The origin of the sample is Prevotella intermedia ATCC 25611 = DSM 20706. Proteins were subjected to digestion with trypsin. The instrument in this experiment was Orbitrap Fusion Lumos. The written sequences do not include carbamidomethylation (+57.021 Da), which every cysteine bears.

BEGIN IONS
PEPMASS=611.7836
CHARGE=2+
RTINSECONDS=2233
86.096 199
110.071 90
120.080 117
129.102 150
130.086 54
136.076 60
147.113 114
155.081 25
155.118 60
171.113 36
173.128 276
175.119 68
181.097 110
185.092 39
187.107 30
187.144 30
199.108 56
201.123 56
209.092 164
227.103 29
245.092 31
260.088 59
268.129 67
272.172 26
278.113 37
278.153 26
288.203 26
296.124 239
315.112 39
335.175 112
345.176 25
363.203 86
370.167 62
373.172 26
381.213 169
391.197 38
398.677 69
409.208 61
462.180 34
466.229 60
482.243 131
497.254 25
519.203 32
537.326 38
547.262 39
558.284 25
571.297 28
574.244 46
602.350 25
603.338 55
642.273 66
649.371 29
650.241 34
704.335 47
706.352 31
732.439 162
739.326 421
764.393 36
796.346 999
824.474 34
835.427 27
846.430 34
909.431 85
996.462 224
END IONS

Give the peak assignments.
147.113 = y1+, 278.153 = y2+, 335.175 = y3+, 482.243 = y4+, 642.273 = y5+, 739.326 = y6+, 370.167 = y6++, 796.346 = y7+, 398.677 = y7++, 909.431 = y8+, 996.462 = y9+, 547.262 = y10++, 227.103 = b2+, 129.102 = y1-H2O+, 130.086 = y1-NH3+, 209.092 = b2-H2O+, 296.124 = b3-H2O+, 409.208 = b4-H2O+, 466.229 = b5-H2O+, 199.108 = a2+, 155.081 = internal GP, 171.113 = internal LG, 173.128 = internal SL-CO, 185.092 = internal PS, 201.123 = internal SL, 315.112 = internal GPC, 462.180 = internal GPCF, 86.096 = immonium L/I, 120.080 = immonium F

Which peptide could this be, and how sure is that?
EPSLGPCFGMK (99%)